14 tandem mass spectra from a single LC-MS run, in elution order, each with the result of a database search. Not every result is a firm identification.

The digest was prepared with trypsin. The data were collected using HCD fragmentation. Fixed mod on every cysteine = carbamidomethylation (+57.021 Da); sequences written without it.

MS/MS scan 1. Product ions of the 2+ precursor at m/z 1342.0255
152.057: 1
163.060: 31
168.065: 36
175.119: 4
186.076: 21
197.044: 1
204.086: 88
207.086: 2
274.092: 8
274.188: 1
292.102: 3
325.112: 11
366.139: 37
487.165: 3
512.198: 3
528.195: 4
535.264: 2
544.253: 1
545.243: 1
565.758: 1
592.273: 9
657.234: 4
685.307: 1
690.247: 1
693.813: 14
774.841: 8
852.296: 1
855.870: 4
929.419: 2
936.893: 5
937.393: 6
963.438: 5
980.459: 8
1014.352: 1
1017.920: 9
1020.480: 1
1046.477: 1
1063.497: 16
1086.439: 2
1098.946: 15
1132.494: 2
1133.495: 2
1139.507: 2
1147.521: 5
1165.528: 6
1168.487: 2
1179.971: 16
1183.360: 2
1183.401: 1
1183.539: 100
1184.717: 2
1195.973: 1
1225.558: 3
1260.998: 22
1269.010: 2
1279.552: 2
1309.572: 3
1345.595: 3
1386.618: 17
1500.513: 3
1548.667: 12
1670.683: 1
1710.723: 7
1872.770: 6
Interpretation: YPANCTVR, glycosylated (about 1703 Da of glycan, composition uncertain) (90%)
Fragment annotation: 175.12: y(1), 274.19: y(2), 535.26: y(4), 690.25: b(6)-17, 168.07: ox HexNAc-2H2O, 186.08: ox HexNAc-H2O, 204.09: ox HexNAc, 366.14: ox HexHexNAc, 528.20: ox Hex2HexNAc, 592.27: Y1^2, 693.81: Y2^2, 774.84: Y3^2, 855.87: Y4^2, 936.89: Y5^2, 980.46: Y0, 1183.54: Y1, 1386.62: Y2, 1548.67: Y3, 1710.72: Y4, 1872.77: Y5, 937.39: Y5^2+i

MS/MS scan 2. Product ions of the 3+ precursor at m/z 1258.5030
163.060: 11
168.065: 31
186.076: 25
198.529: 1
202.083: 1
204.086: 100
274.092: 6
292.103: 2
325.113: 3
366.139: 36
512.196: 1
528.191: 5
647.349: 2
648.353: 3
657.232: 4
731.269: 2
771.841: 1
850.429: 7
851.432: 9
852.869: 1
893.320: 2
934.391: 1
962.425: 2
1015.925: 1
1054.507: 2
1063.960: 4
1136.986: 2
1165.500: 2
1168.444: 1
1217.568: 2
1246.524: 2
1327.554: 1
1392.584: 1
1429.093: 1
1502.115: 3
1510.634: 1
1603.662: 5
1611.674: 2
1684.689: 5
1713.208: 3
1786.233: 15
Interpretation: none found

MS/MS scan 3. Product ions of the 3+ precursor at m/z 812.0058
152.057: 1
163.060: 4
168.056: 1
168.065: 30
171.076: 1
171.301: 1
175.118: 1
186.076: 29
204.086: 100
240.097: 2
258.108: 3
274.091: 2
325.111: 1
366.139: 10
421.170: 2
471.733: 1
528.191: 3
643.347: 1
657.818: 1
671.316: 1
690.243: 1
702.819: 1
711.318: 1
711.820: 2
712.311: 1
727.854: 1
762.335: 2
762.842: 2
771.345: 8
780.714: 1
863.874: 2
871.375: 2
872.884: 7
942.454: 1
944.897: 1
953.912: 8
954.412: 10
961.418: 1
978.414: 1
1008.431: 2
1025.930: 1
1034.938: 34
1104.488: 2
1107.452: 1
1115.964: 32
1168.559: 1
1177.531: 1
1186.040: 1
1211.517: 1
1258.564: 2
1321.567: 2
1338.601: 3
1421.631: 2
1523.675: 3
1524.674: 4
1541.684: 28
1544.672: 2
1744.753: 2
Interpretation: EQYIHEN(HexNAc3Hex3)YSR (90%)
Elemental formula: C100H152N20O50; Calculated mass: 2432.9966 Da; Explained intensity: 83%; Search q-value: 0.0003; Residues the ladder does not order: E1-Q2, I4-H5, E6-S9
Fragment annotation: 175.12: y(1), 258.11: b(2), 421.17: b(3), 671.32: b(5), 240.10: b(2)-18, 168.07: ox HexNAc-2H2O, 186.08: ox HexNAc-H2O, 204.09: ox HexNAc, 366.14: ox HexHexNAc, 528.19: ox Hex2HexNAc, 771.35: Y1^2, 872.88: Y2^2, 953.91: Y3^2, 1034.94: Y4^2, 1115.96: Y5^2, 1338.60: Y0, 1541.68: Y1, 1744.75: Y2, 954.41: Y3^2+i

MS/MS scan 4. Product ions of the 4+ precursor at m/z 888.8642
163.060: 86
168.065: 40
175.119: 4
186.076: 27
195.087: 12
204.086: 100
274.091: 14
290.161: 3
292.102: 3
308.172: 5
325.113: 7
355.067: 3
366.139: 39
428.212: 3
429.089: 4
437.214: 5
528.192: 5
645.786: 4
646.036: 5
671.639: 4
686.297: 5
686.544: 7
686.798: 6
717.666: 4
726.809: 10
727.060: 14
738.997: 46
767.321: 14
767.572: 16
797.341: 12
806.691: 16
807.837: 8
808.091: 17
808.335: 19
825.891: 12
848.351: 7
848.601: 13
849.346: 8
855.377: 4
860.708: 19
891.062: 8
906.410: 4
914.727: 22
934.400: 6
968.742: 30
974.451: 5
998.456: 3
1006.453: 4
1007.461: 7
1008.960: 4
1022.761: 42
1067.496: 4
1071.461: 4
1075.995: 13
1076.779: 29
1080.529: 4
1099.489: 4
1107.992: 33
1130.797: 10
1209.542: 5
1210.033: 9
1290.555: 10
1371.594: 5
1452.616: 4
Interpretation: HGLESASDHHGNFSITM(ox)R carrying about 1541 Da of N-glycan of unsettled composition (90%)
Fragment annotation: 175.12: y(1), 195.09: b(2), 308.17: b(3), 437.21: b(4), 797.34: b(8), 934.40: b(9), 1071.46: b(10), 290.16: b(3)-18, 686.30: b(13)-18^2, 906.41: a(9), 168.07: ox HexNAc-2H2O, 186.08: ox HexNAc-H2O, 204.09: ox HexNAc, 366.14: ox HexHexNAc, 528.19: ox Hex2HexNAc, 645.79: Y3^4, 726.81: Y5^4, 739.00: Y1^3, 806.69: Y2^3, 860.71: Y3^3, 914.73: Y4^3, 968.74: Y5^3, 1006.45: Y0^2, 1107.99: Y1^2, 1209.54: Y2^2, 1290.56: Y3^2, 1452.62: Y5^2, 646.04: Y3^4+i, 686.80: b(13)-18^2+i, 727.06: Y5^4+i

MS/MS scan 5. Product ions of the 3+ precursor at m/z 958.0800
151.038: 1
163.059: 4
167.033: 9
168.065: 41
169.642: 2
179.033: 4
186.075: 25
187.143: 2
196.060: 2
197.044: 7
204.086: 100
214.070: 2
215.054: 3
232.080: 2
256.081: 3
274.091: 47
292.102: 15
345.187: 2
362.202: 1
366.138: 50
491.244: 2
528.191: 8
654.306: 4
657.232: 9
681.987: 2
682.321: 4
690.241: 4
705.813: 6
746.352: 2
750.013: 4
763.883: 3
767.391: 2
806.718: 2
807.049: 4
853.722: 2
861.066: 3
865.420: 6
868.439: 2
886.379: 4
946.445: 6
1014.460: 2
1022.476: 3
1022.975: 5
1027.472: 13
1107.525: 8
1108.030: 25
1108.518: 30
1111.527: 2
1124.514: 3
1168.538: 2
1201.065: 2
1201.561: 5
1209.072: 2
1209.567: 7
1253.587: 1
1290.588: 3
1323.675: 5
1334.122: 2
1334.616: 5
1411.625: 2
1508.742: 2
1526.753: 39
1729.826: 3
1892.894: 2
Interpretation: IVN(HexNAc3Hex4NeuAc1)ETLYENTK (90%)
Elemental formula: C117H190N18O64; Calculated mass: 2871.2166 Da; Explained intensity: 67%; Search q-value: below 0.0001; Residues the ladder does not order: I1-V2, N3-E4, N9-K11
Fragment annotation: 362.20: y(3), 491.24: y(4), 654.31: y(5), 767.39: y(6), 868.44: y(7), 1111.53: y(9), 168.07: ox HexNAc-2H2O, 186.08: ox HexNAc-H2O, 204.09: ox HexNAc, 274.09: ox NeuAc-H2O, 292.10: ox NeuAc, 366.14: ox HexHexNAc, 528.19: ox Hex2HexNAc, 657.23: ox HexHexNAcNeuAc, 763.88: Y1^2, 865.42: Y2^2, 946.45: Y3^2, 1027.47: Y4^2, 1323.68: Y0, 1526.75: Y1, 1729.83: Y2

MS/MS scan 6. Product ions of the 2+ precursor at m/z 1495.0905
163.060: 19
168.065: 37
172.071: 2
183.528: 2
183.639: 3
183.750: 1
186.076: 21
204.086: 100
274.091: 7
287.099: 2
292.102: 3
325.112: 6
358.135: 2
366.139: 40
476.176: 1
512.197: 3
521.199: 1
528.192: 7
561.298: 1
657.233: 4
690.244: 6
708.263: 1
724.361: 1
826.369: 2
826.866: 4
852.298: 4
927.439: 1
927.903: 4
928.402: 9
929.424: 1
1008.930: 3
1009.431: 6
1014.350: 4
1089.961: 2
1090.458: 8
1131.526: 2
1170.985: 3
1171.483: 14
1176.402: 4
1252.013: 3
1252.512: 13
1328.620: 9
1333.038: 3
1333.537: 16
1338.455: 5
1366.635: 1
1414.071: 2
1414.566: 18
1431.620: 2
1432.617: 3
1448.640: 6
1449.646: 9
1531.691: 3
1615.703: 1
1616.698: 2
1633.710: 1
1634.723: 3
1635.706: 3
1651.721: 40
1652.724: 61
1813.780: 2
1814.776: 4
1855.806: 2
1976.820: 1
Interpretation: NGDAYGFYNNSVK plus an N-glycan near 1541 Da; its composition is open (90%)
Fragment annotation: 561.30: y(5), 724.36: y(6), 172.07: b(2), 287.10: b(3), 358.14: b(4), 521.20: b(5), 708.26: b(7)-17, 168.07: ox HexNAc-2H2O, 186.08: ox HexNAc-H2O, 204.09: ox HexNAc, 366.14: ox HexHexNAc, 528.19: ox Hex2HexNAc, 826.37: Y1^2, 927.90: Y2^2, 1008.93: Y3^2, 1089.96: Y4^2, 1170.99: Y5^2, 1448.64: Y0, 1651.72: Y1, 826.87: Y1^2+i, 928.40: Y2^2+i, 1009.43: Y3^2+i, 1449.65: Y0+i, 1652.72: Y1+i

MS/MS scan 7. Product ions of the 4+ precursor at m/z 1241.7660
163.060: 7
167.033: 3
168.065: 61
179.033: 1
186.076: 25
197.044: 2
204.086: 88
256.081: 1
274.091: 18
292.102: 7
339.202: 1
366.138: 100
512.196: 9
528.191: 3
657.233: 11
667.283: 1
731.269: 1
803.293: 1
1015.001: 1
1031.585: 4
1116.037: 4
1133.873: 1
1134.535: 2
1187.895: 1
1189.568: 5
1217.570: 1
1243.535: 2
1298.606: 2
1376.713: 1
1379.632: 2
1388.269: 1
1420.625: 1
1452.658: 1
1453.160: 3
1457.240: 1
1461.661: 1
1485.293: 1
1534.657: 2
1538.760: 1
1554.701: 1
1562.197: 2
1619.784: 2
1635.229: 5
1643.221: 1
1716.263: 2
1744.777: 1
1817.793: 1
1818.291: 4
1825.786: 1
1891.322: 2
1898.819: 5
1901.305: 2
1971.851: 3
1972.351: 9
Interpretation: not identified

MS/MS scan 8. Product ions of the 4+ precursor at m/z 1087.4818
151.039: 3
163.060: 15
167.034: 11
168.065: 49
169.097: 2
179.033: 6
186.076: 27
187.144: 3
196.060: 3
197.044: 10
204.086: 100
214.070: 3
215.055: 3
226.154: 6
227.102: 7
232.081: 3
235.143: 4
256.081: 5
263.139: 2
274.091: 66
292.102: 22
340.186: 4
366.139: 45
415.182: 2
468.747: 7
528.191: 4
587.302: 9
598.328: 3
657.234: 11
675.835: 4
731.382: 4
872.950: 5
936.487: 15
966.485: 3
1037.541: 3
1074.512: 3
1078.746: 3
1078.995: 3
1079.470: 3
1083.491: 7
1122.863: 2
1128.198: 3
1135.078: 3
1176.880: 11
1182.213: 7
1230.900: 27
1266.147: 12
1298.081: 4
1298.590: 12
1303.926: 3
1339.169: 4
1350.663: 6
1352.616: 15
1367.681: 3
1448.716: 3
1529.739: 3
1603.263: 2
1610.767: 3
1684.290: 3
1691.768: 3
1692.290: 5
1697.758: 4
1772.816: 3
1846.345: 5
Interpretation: no peptide assigned

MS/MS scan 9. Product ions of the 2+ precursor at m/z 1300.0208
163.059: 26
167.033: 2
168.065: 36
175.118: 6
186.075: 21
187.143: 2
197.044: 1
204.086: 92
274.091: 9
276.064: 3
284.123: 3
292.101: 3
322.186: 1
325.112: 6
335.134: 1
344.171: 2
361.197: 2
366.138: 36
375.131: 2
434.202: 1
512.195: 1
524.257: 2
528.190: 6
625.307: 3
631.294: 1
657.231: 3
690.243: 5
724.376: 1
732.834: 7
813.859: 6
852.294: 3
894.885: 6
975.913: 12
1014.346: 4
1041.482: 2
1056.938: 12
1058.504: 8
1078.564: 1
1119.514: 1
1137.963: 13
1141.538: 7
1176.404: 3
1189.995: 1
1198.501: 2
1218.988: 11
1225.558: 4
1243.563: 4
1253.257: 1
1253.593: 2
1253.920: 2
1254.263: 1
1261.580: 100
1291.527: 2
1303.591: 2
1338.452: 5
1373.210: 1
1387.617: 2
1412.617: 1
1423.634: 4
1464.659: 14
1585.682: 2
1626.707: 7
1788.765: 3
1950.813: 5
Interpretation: GYNVTYWR, glycosylated (about 1541 Da of glycan, composition uncertain) (90%)
Fragment annotation: 175.12: y(1), 361.20: y(2), 524.26: y(3), 625.31: y(4), 724.38: y(5), 335.13: b(3), 434.20: b(4), 344.17: y(2)-17, 168.07: ox HexNAc-2H2O, 186.08: ox HexNAc-H2O, 204.09: ox HexNAc, 366.14: ox HexHexNAc, 528.19: ox Hex2HexNAc, 631.29: Y1^2, 732.83: Y2^2, 813.86: Y3^2, 894.89: Y4^2, 975.91: Y5^2, 1058.50: Y0, 1261.58: Y1, 1464.66: Y2, 1626.71: Y3, 1788.77: Y4, 1950.81: Y5

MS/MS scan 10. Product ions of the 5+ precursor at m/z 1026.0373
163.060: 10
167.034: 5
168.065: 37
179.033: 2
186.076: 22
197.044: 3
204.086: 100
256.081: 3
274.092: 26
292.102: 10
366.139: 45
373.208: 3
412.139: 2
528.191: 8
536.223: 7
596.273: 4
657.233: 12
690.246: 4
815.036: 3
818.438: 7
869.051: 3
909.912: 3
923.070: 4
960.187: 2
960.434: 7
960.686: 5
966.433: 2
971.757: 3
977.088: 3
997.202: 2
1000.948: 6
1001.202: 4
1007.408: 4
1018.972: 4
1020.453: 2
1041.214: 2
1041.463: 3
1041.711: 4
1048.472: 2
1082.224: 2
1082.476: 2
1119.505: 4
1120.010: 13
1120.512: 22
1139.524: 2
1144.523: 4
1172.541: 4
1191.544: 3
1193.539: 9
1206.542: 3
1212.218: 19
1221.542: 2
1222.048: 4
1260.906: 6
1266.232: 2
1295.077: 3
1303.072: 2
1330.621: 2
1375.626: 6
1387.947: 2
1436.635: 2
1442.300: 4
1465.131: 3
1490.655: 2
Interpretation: no peptide assigned

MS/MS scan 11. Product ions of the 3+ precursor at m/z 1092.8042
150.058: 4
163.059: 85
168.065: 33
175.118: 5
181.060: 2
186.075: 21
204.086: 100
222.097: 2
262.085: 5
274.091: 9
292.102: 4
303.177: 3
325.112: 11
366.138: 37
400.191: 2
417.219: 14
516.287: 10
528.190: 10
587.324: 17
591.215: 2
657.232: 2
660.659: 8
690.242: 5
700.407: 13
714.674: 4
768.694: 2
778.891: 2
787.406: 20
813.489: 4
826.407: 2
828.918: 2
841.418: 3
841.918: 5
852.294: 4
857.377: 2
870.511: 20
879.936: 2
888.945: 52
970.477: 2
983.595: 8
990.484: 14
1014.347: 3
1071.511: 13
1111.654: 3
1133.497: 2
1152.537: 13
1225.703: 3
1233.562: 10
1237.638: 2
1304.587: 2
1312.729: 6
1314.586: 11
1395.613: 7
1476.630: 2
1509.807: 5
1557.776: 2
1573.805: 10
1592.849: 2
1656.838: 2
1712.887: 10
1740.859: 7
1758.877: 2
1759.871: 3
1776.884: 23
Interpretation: NM(ox)SNQLGLLAVNQR carrying about 1703 Da of N-glycan of unsettled composition (90%)
Fragment annotation: 175.12: y(1), 303.18: y(2), 417.22: y(3), 516.29: y(4), 587.32: y(5), 700.41: y(6), 813.49: y(7), 870.51: y(8), 983.60: y(9), 1111.65: y(10), 1225.70: y(11), 1312.73: y(12), 262.09: b(2), 591.22: b(5), 400.19: y(3)-17, 857.38: b(8)-17, 168.07: ox HexNAc-2H2O, 186.08: ox HexNAc-H2O, 204.09: ox HexNAc, 366.14: ox HexHexNAc, 528.19: ox Hex2HexNAc, 660.66: Y2^3, 714.67: Y3^3, 768.69: Y4^3, 787.41: Y0^2, 888.95: Y1^2, 990.48: Y2^2, 1071.51: Y3^2, 1152.54: Y4^2, 1233.56: Y5^2, 1573.81: Y0, 1776.88: Y1

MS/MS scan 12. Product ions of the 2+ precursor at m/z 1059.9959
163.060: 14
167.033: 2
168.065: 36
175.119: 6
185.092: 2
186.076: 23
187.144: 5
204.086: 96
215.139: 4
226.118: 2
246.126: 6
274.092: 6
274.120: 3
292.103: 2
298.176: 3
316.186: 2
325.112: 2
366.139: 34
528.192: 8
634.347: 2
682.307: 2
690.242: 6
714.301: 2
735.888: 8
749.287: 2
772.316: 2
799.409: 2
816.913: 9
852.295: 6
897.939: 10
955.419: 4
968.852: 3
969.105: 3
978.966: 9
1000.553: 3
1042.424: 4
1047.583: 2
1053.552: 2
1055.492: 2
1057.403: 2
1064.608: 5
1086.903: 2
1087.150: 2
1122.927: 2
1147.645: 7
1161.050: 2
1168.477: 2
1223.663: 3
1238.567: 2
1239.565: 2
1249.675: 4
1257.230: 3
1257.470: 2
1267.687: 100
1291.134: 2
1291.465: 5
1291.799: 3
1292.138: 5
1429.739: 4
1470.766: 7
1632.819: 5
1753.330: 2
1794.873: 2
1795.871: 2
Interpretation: TLTLFNVTR, glycosylated (about 1054 Da of glycan, composition uncertain) (90%)
Fragment annotation: 175.12: y(1), 215.14: b(2), 316.19: b(3), 298.18: b(3)-18, 187.14: a(2), 168.07: ox HexNAc-2H2O, 186.08: ox HexNAc-H2O, 204.09: ox HexNAc, 366.14: ox HexHexNAc, 528.19: ox Hex2HexNAc, 634.35: Y1^2, 735.89: Y2^2, 816.91: Y3^2, 897.94: Y4^2, 978.97: Y5^2, 1064.61: Y0, 1267.69: Y1, 1470.77: Y2, 1632.82: Y3, 1794.87: Y4, 1795.87: Y4+i

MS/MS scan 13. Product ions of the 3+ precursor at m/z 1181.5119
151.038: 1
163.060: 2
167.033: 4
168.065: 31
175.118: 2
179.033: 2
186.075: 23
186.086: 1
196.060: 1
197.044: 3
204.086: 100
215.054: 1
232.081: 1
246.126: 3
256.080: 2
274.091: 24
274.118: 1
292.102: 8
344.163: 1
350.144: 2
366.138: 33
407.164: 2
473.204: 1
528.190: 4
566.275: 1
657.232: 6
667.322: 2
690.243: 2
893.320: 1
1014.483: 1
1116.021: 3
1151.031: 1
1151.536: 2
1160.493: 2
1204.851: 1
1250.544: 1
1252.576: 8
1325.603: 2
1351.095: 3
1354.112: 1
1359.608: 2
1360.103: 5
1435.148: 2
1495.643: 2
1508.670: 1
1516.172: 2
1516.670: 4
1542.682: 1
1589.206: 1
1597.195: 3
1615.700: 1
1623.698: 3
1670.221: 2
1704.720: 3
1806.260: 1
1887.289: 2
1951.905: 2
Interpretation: unidentified

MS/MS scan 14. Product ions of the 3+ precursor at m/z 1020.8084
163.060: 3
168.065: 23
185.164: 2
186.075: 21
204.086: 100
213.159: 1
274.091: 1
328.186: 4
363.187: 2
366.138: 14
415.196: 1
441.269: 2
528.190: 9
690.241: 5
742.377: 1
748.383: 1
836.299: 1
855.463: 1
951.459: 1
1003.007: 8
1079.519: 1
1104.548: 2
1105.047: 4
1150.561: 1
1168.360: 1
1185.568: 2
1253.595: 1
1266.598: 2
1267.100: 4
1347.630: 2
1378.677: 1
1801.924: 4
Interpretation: VIDLWDLAQSANLTDK carrying about 1257 Da of N-glycan of unsettled composition, taking the precursor as the M+1 isotope peak (90%)
Fragment annotation: 363.19: y(3), 748.38: y(7), 213.16: b(2), 328.19: b(3), 441.27: b(4), 742.38: b(6), 855.46: b(7), 185.16: a(2), 168.07: ox HexNAc-2H2O, 186.08: ox HexNAc-H2O, 204.09: ox HexNAc, 366.14: ox HexHexNAc, 528.19: ox Hex2HexNAc, 1003.01: Y1^2, 1104.55: Y2^2, 1185.57: Y3^2, 1266.60: Y4^2, 1347.63: Y5^2, 1801.92: Y0, 415.20: internal DLW, 1105.05: Y2^2+i, 1267.10: Y4^2+i